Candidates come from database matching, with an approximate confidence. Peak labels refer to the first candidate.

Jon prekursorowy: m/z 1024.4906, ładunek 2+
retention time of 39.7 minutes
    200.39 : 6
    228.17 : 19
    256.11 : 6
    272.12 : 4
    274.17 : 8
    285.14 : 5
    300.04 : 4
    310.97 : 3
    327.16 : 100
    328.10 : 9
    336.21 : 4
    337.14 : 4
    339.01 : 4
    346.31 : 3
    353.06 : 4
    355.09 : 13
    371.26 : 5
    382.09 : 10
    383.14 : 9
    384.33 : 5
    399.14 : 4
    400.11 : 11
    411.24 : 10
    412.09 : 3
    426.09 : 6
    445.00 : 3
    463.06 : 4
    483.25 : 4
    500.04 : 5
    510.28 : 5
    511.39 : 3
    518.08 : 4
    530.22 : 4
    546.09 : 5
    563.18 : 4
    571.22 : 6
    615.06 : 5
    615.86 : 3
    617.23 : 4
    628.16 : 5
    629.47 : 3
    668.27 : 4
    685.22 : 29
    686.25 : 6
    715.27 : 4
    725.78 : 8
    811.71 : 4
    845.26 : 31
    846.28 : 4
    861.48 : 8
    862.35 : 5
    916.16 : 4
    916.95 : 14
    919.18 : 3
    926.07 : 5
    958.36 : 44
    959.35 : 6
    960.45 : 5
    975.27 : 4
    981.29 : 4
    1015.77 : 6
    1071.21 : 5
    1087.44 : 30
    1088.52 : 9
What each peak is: 274.17 is y2 | 411.24 is y3 | 571.22 is y4 | 628.16 is y5 | 685.22 is y6 | 845.26 is y7 | 958.36 is y8 | 1087.44 is y9 | 725.78 is y12^2+ | 861.48 is y15^2+ | 327.16 is b3 | 483.25 is b5 | 256.11 is y2-H2O | 668.27 is y6-NH3 | 412.09 is y3 iso1 | 686.25 is y6 iso1 | 846.28 is y7 iso1 | 959.35 is y8 iso1 | 1088.52 is y9 iso1
Ranking:
- VVQVGDYSLELC(cam)GGC(cam)HVR: almost certain
Modified residues: carbamidomethylation on C12 and carbamidomethylation on C15; Chemical formula: C86H138N26O28S2; Error: +2.5 ppm; Share of listed intensity explained: 56%; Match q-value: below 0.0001; Species: Bacillus subtilis; Neutral mass: 2046.967 Da

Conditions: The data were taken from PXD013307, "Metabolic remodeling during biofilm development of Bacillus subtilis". The sample was taken from Bacillus subtilis subsp. subtilis NCIB 3610 = ATCC 6051 = DSM 10. Recorded for this sample: strain: NCIB 3610; material: pellicle biofilm cells; time: 32 h. The peptides come from proteins digested with trypsin. Fragmentation type: HCD. The fragment scans are low resolution (about ±0.5 m/z).